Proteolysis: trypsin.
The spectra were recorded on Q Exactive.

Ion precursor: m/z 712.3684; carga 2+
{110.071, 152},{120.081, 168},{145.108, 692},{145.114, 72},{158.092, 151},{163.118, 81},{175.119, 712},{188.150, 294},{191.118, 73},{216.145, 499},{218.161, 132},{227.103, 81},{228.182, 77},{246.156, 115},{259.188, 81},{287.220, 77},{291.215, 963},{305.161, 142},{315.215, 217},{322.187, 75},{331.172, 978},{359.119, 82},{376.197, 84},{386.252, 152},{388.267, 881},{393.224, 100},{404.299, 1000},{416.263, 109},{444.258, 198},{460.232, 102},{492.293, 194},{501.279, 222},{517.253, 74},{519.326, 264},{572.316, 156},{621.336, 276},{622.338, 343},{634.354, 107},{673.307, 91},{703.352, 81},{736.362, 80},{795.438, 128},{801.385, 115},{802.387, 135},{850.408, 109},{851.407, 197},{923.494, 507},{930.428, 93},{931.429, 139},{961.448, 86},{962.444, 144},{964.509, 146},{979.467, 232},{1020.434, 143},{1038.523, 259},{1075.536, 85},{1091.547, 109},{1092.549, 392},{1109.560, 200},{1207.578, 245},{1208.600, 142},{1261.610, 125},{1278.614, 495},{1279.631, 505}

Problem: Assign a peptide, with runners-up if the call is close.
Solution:
1. [+144.1021]-WEGSSVDDIK[+144.1021]: 0.99

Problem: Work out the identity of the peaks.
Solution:
145.108,whole tag
291.215,y1
404.299,y2
460.232,b2
517.253,b3
519.326,y3
634.354,y4
673.307,b5-H2O
964.509,y8
1020.434,b8
1075.536,y9-H2O

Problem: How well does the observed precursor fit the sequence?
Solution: The m/z should be 712.3690 in theory, so the error is -0.8 ppm.

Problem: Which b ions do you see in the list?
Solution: b2, b3 and b8.